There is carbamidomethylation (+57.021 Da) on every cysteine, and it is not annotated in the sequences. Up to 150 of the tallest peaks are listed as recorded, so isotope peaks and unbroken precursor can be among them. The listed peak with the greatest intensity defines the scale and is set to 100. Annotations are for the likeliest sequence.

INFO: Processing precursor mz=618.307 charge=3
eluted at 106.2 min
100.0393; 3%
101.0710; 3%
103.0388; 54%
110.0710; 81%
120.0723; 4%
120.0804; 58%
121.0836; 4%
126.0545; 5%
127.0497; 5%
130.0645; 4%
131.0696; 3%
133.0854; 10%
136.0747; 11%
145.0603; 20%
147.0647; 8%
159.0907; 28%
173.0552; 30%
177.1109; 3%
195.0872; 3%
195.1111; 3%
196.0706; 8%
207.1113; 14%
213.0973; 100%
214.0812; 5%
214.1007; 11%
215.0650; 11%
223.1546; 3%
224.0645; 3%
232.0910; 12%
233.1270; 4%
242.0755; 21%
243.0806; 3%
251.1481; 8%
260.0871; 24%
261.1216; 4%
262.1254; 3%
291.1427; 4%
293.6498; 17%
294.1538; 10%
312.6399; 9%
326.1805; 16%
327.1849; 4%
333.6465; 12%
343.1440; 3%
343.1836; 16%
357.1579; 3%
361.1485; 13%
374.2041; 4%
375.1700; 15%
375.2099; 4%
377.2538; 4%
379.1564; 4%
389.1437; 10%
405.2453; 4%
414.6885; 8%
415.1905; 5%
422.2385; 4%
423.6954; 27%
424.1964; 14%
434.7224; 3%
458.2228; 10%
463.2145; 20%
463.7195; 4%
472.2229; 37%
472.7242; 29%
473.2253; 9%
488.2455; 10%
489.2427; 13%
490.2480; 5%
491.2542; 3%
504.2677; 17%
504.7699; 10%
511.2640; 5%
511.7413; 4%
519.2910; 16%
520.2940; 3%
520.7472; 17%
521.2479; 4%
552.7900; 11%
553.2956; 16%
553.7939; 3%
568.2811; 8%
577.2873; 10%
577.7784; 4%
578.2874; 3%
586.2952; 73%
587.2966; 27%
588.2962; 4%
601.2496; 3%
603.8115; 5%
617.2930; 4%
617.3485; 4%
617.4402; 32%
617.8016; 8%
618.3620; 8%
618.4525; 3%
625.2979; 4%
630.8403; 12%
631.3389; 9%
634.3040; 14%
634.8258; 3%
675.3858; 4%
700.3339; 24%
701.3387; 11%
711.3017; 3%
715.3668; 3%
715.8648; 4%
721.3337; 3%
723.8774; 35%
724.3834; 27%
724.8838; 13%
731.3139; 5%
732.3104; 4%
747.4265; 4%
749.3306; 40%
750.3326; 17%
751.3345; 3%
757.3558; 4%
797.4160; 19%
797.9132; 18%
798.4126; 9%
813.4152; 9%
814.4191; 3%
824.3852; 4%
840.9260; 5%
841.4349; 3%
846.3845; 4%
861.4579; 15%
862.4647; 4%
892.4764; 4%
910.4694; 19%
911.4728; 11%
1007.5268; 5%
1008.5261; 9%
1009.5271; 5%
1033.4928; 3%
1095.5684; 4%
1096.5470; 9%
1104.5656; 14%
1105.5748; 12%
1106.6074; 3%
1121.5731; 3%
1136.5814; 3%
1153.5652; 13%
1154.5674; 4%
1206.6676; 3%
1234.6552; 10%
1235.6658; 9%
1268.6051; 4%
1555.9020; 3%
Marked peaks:
m/z 213.10: y2 +HG
m/z 326.18: y3 +L
m/z 489.24: y4 +Y
m/z 586.30: y5 +P
m/z 293.65: y5++
m/z 700.33: y6 +N
m/z 813.42: y7 +L
m/z 910.47: y8 +P
m/z 1007.53: y9 +P
m/z 504.27: y9++
m/z 1104.57: y10 +P
m/z 552.79: y10++
m/z 630.84: y11++ +R
m/z 723.88: y12++ +W
m/z 797.42: y13++ +F
m/z 840.93: y14++ +S
m/z 173.06: b2 +N[Deamidated]G
m/z 260.09: b3 +S
m/z 749.33: b6 +FWR
m/z 375.17: b6++
m/z 846.38: b7 +P
m/z 423.70: b7++
m/z 472.22: b8++ +P
m/z 520.75: b9++ +P
m/z 1153.57: b10 +L
m/z 577.29: b10++
m/z 634.30: b11++ +N
m/z 195.09: y2-H2O
m/z 715.37: y12-NH3++
m/z 242.08: b3-H2O
m/z 389.14: b4-H2O
m/z 731.31: b6-H2O
m/z 414.69: b7-H2O++
m/z 463.21: b8-H2O++
m/z 511.74: b9-H2O++
m/z 568.28: b10-H2O++
m/z 625.30: b11-H2O++
m/z 145.06: a2
m/z 232.09: a3
m/z 721.33: a6
m/z 195.11: PP internal
m/z 223.15: LH-CO internal
m/z 233.13: PY-CO internal
m/z 251.15: LH internal
m/z 261.12: PY internal
m/z 343.18: WR internal
m/z 374.20: PYL internal
m/z 405.25: PPPL internal
m/z 422.24: PPLN internal
m/z 488.25: LNPY internal
m/z 511.26: PYLH internal
m/z 519.29: PPPLN internal
m/z 110.07: immonium H
m/z 120.08: immonium F
m/z 136.07: immonium Y
m/z 159.09: immonium W
m/z 121.08: immonium F M+1
m/z 214.10: y2 M+1
m/z 243.08: b3-H2O M+1
m/z 294.15: y5++ M+1
m/z 327.18: y3 M+1
m/z 415.19: b7-H2O++ M+1
m/z 424.20: b7++ M+1
m/z 463.72: b8-H2O++ M+1
m/z 472.72: b8++ M+1
m/z 473.23: b8++ M+2
m/z 490.25: y4 M+1
m/z 491.25: y4 M+2
m/z 504.77: y9++ M+1
m/z 520.29: PPPLN internal M+1
m/z 521.25: b9++ M+1
m/z 587.30: y5 M+1
m/z 588.30: y5 M+2
m/z 631.34: y11++ M+1
m/z 701.34: y6 M+1
m/z 715.86: y12-NH3++ M+1
m/z 724.38: y12++ M+1
m/z 724.88: y12++ M+2
m/z 732.31: b6-H2O M+1
m/z 750.33: b6 M+1
m/z 751.33: b6 M+2
m/z 797.91: y13++ M+1
m/z 798.41: y13++ M+2
m/z 814.42: y7 M+1
m/z 841.43: y14++ M+1
m/z 911.47: y8 M+1
m/z 1105.57: y10 M+1
m/z 1154.57: b10 M+1
Rank 1: N[Deamidated]GSFWRPPPLNPYLHG (prob. 0.99)
Molecular formula: C88H121N23O22; Explained intensity: 76%; Precursor neutral mass: 1851.899 Da; Order not fixed by the main ion series: N1-G2, H15-G16

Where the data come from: The specimen is from Homo sapiens. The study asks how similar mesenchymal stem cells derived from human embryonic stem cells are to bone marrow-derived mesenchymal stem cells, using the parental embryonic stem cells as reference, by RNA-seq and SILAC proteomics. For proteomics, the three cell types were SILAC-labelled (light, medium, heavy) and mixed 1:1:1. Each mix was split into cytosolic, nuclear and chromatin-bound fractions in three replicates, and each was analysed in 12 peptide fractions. Sample conditions: material: cultured cells; method: SILAC triplex (light, medium, heavy), Q Exactive HCD DDA; mixed cell types: embryonic stem cells, embryonic stem cell-derived MSC, bone marrow-derived MSC; extract: chromatin-bound protein fraction; fraction: 10. The fragmentation method was HCD.